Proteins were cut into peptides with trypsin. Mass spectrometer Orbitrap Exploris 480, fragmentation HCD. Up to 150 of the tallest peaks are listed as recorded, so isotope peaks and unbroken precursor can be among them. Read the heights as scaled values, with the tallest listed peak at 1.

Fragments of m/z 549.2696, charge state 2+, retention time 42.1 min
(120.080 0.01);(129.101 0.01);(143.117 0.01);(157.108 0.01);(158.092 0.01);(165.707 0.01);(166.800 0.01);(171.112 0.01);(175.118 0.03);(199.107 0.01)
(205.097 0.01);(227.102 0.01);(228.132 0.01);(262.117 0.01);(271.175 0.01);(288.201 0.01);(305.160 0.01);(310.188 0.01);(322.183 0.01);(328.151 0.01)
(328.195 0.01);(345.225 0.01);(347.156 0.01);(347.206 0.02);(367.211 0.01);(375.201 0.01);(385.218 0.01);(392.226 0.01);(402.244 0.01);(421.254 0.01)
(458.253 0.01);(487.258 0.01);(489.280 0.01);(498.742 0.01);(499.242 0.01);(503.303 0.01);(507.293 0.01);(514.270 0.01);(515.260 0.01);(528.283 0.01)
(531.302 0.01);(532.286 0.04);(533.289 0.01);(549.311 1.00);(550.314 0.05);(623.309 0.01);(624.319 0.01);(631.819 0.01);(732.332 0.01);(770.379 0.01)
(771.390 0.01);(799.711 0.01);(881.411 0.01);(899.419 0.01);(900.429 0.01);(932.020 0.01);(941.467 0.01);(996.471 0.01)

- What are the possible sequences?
  TPEFSDVFR [probable, 90%]

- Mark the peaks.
  120.080 -> Imm-F; 157.108 -> y1-H2O; 158.092 -> y1-NH3; 171.112 -> a2; 175.118 -> y1; 199.107 -> b2; 305.160 -> y2-NH3; 322.183 -> y2; 328.151 -> b3; 421.254 -> y3; 498.742 -> y8++; 499.242 -> y8++ isotope; 623.309 -> y5; 770.379 -> y6; 881.411 -> y7-H2O; 899.419 -> y7; 900.429 -> y7 isotope; 996.471 -> y8

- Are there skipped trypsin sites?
  No missed cleavages.

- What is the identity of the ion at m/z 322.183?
  m/z 322.183 is due to y2, that is, the last 2 residues (FR), charge 1+.